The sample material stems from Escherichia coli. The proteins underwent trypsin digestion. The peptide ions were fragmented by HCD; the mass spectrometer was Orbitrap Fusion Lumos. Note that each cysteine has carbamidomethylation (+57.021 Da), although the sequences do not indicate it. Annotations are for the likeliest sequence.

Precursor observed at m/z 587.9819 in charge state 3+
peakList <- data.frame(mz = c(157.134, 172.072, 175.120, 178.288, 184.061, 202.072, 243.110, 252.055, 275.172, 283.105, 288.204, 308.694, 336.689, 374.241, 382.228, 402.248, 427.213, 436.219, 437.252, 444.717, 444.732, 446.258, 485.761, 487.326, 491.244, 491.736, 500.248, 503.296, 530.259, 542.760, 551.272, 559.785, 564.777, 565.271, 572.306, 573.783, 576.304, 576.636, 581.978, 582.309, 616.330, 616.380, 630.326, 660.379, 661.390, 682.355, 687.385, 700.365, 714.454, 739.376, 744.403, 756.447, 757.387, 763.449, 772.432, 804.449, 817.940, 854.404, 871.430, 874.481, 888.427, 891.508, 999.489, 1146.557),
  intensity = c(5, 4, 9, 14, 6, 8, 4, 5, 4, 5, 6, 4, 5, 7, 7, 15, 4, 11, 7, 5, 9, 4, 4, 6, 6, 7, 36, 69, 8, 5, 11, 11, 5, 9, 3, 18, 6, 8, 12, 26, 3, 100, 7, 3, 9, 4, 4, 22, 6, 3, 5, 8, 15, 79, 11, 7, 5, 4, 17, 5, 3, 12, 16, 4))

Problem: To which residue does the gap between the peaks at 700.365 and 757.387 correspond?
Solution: Gap of 57.022 observed, consistent with residue mass 57.021 for glycine (G).

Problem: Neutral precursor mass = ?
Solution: M = (m/z − 1.00728) × 3 = 1760.924 Da.

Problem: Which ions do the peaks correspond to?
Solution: GN internal 172.07 | y1 175.12 | NQ internal 243.11 | y2 288.20 | y5++ 308.69 | y6++ 382.23 | y3 402.25 | b10-H2O++ 427.21 | b10++ 436.22 | y7-H2O++ 437.25 | y7++ 446.26 | b11-H2O++ 491.24 | b11-NH3++ 491.74 | b11++ 500.25 | y4 503.30 | b6 530.26 | b12-H2O++ 564.78 | b12-NH3++ 565.27 | b12++ 573.78 | parent-H2O+++ 581.98 | parent-NH3+++ 582.31 | y5 616.38 | b13++ 630.33 | b8-H2O 682.36 | b8 700.37 | b9-H2O 739.38 | b9 757.39 | y6 763.45 | b10-NH3 854.40 | b10 871.43 | y7-NH3 874.48 | y7 891.51 | b11 999.49 | b12 1146.56

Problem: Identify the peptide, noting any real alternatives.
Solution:
  GASKGEGLGNQFLTNIR (very strong)

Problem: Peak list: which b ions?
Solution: b6, b8, b9, b10, b11, b12 and b13.

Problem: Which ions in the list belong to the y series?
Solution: y1, y2, y3, y4, y5, y6 and y7.

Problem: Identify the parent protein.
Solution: Ribosome-binding ATPase YchF (ychF, P0ABU3), residues 79 to 95.

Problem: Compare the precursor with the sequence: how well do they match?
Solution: The theoretical m/z is 587.9796, which gives an error of +3.9 ppm.